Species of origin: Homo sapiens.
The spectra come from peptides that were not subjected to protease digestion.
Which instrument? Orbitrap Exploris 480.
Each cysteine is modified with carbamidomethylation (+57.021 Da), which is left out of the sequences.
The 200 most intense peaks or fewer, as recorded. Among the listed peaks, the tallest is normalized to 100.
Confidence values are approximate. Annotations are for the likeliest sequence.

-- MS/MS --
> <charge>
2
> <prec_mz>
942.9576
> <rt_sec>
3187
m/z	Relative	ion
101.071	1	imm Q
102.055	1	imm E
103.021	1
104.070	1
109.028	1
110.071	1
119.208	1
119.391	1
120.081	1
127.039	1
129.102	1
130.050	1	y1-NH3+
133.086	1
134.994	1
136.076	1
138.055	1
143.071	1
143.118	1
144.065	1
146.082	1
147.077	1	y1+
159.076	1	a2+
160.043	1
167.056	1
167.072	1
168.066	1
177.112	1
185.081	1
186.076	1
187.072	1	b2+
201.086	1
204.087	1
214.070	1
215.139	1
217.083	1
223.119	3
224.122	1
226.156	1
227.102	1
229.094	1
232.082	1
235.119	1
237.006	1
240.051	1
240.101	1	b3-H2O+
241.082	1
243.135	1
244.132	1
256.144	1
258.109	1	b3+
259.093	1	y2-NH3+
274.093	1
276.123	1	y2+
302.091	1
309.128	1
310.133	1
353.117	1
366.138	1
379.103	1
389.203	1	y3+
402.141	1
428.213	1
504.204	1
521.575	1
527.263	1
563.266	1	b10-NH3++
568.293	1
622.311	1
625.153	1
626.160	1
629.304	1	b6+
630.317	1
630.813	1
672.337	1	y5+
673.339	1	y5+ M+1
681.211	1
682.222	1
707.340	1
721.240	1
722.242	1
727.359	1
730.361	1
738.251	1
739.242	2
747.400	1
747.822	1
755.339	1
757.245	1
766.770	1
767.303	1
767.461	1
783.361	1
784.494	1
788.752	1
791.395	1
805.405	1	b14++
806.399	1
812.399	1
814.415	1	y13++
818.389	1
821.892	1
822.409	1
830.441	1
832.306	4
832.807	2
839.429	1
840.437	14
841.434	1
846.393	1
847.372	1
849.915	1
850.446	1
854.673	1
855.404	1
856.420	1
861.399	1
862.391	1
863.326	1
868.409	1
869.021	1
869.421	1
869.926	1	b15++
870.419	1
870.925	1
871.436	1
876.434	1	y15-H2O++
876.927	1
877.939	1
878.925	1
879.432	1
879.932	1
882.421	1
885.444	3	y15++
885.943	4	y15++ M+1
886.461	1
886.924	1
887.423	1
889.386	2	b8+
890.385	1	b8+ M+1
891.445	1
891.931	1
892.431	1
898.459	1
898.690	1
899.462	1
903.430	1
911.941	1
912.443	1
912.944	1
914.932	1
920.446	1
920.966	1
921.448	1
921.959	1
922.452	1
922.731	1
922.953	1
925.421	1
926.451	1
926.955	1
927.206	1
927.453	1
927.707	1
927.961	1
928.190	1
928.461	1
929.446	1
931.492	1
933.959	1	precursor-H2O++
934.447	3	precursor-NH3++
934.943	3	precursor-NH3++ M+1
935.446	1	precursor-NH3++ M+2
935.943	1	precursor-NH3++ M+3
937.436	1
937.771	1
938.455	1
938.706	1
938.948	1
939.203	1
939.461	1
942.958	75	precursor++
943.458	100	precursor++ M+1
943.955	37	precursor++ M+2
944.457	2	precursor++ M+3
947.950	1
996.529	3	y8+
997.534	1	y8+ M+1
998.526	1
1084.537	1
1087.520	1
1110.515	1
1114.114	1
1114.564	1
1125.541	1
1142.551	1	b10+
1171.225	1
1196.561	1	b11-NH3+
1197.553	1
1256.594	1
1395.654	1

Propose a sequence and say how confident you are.
DAASQRMEPRAPWIEQ (99%)

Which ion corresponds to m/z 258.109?
m/z 258.109: b3+, the first 3 residues (DAA), charge 1+.

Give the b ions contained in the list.
b2, b3, b6, b8, b10, b14 and b15.